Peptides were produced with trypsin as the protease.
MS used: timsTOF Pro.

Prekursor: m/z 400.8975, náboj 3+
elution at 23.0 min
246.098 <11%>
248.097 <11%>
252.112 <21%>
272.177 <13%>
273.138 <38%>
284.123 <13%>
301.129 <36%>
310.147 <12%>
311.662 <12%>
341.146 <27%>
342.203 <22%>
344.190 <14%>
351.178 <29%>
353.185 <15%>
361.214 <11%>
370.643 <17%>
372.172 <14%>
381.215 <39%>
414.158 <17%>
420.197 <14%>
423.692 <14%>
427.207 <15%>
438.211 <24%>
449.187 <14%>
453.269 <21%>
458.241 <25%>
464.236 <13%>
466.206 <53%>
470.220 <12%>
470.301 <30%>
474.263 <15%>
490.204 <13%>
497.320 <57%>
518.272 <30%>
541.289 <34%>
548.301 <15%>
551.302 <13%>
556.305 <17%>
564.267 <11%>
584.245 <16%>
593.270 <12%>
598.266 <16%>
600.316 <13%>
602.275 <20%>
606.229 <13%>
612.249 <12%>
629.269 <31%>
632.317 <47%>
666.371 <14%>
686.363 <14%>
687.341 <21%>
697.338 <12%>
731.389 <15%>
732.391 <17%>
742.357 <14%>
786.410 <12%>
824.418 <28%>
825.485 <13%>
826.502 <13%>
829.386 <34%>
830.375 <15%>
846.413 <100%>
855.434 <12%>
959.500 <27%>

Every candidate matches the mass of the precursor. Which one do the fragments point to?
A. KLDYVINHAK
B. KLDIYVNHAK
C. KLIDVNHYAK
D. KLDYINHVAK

KLIDVNHYAK, labeled C. b and y ions that find a matching peak: 1 for A, 3 for B, 8 for C and 1 for D.

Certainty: very high, 99%
Fragment assignments:
* 381.215 = y_3
* 518.272 = y_4
* 632.317 = y_5
* 731.389 = y_6
* 846.413 = y_7
* 959.500 = y_8
* 470.301 = b_4
* 342.203 = b_6^2
* 829.386 = y_7-NH3
* 453.269 = b_4-NH3
* 351.178 = internal VNH
* 466.206 = internal DVNH